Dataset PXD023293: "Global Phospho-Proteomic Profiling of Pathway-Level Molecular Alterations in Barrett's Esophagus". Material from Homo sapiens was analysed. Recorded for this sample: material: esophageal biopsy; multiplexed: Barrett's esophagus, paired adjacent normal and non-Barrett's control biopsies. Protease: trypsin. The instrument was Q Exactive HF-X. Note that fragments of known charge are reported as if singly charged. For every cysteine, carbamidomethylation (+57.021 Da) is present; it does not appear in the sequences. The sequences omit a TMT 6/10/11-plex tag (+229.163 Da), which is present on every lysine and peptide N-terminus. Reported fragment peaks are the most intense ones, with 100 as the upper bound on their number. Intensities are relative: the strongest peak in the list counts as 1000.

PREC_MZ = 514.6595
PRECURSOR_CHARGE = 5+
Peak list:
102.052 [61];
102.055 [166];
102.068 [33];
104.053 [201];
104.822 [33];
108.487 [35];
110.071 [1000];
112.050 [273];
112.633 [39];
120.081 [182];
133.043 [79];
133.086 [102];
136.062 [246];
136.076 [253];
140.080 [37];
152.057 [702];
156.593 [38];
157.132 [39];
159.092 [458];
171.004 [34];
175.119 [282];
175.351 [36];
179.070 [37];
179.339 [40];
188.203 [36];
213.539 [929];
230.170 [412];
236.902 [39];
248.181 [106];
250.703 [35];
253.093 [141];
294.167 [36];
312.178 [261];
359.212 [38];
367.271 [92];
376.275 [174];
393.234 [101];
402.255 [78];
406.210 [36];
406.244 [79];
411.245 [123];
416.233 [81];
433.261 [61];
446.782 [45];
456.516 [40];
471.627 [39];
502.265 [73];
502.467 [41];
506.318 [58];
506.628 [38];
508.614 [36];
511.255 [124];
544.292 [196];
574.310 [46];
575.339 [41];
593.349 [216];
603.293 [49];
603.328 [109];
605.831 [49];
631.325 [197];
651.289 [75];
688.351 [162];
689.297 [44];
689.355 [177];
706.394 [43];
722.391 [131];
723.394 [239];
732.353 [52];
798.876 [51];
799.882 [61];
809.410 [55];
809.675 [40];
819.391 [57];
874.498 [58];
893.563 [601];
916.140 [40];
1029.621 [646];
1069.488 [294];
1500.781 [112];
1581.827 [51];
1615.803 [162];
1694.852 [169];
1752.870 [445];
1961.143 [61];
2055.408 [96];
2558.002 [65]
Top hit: EGQSWHDYCFHCKK (confidence 99%)
Molecular formula: C106[13C]12H172N27[15N]3O30S2; Theoretical neutral mass: 2568.2611 Da; Explained intensity: 42%; Bonds covered: 11 of 13; Observed mass: 2568.261 Da; Peptide ends: one end was not made by the enzyme; Residues the ladder does not order: Y8-C9, F10-H11
Assignments: y1 at 376.275 | y2++ at 367.271 | y3 at 893.563 | y5+++ at 393.234 | y7 at 1500.781 | y8 at 1615.803 | y9 at 1752.870 | b1 at 359.212 | b2 at 416.233 | b3 at 544.292 | b4 at 631.325 | b7 at 1069.488 | a4 at 603.328 | prec-NH3^5 at 511.255 | Imm-E at 102.055 | Imm-H at 110.071 | Imm-F at 120.081 | Imm-C(cam) at 133.043 | Imm-Y at 136.076 | Imm-W at 159.092 | tag ion at 230.170